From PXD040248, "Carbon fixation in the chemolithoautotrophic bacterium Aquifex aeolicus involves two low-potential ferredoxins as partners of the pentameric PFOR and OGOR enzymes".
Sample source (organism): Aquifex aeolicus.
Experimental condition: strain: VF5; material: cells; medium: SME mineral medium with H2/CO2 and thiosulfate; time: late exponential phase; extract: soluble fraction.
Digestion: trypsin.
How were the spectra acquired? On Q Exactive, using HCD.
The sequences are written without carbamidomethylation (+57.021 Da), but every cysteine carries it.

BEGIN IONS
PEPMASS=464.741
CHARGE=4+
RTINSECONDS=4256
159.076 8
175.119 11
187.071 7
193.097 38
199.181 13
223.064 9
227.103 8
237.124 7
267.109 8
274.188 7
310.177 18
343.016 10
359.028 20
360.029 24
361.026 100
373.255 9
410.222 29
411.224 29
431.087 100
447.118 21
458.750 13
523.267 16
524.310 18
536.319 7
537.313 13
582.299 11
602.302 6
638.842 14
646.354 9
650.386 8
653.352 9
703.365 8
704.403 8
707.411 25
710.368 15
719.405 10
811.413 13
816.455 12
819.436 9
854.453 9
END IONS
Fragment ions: 310.177 y2 | 411.224 y3 | 524.310 y4 | 653.352 y5 | 710.368 y6 | 811.413 y7 | 267.109 b2 | 704.403 b6 | 819.436 b7 | 410.222 b7 2+ | 458.750 b8 2+ | 523.267 b9 2+ | 602.302 b11 2+
Assignment: HEKPVLDPETGEITYK
How sure: 0.99
PTMs: none; Monoisotopic mass: 1854.9363 Da; Share of listed intensity explained: 27%; Bond coverage: 10 of 15; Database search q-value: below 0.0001; Protein: Ribonucleoside-diphosphate reductase subunit alpha (nrdA, O66503); Protein positions: 497-512; Organism: Aquifex aeolicus; Measured neutral mass: 1854.935 Da